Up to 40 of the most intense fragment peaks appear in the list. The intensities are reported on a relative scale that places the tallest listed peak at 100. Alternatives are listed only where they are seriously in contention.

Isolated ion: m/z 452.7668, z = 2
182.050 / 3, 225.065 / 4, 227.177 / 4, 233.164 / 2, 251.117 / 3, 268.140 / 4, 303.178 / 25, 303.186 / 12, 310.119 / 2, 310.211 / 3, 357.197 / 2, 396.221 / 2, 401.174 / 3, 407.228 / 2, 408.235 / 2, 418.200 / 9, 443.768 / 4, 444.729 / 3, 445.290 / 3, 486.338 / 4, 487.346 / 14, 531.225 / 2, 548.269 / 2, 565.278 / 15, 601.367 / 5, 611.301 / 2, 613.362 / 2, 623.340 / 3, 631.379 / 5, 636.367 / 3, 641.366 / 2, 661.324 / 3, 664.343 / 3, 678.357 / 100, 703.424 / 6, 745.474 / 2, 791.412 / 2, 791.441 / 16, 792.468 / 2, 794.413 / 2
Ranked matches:
- IILFDQR [0.99]
Elemental formula: C42H69N11O11 | Monoisotopic mass: 903.5178 Da | Bonds covered: 5 of 6 | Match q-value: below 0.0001 | Protein's organism: Brucella abortus | Neutral mass: 903.519 Da
Annotation:
227.177 b2
303.178 y2
396.221 y6++
401.174 y3-NH3
418.200 y3
443.768 precursor-H2O++
565.278 y4
661.324 y5-NH3
678.357 y5
791.441 y6

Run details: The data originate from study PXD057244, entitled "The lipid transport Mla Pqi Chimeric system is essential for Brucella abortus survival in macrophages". The sample was prepared from Brucella abortus. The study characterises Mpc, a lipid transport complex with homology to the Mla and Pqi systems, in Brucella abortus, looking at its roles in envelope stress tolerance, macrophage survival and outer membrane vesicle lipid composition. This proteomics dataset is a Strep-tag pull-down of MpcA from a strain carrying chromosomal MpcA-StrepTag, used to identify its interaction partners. Conditions of this sample: material: cell lysate; extract: Strep-tag affinity pull-down of MpcA (MagStrep XT beads). The protease here was trypsin. The peptides were measured on timsTOF Pro.